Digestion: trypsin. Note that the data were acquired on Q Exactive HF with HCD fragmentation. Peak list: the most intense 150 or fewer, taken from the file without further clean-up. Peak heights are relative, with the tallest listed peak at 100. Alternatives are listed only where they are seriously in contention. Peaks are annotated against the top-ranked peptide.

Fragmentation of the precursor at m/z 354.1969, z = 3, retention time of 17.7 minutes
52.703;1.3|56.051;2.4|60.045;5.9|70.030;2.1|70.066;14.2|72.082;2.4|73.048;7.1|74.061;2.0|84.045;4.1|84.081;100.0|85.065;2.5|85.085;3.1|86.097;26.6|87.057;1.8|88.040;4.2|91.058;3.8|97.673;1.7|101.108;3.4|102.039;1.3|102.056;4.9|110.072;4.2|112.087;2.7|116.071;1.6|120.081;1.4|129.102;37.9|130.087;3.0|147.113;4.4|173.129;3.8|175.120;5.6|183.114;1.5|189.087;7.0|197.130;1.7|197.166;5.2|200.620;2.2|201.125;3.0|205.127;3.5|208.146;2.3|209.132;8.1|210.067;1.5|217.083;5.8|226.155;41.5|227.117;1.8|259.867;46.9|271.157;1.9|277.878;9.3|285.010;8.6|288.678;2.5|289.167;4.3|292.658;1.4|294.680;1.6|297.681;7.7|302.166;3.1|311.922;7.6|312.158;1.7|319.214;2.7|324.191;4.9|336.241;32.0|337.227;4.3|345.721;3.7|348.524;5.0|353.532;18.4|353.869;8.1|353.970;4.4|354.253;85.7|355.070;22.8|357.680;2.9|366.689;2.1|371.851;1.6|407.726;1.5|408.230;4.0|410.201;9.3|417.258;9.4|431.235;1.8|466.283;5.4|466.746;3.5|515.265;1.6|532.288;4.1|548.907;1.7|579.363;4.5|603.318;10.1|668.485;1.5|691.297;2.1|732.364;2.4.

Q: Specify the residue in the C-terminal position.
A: K, lysine.

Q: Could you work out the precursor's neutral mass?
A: 1059.569 Da, the result of (m/z minus 1.00728) times 3.

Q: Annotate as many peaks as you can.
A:
60.045	immonium S
74.061	y1²⁺
84.045	immonium E-H2O
84.081	immonium K-NH3
85.085	immonium K-NH3 isotope
86.097	immonium L/I
87.057	immonium N
88.040	immonium D
101.108	a1
102.056	immonium E
112.087	immonium R-NH3
129.102	y1-H2O
130.087	y1-NH3
147.113	y1
200.620	y3-NH3²⁺
209.132	y3²⁺
302.166	y5²⁺
348.524	precursor-NH3³⁺
357.680	y6-H2O²⁺
366.689	y6²⁺
410.201	y7²⁺
417.258	y3
466.746	y8²⁺
515.265	y4-NH3
532.288	y4
603.318	y5
732.364	y6

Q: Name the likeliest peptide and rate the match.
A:
* KLSEADNRK (99%)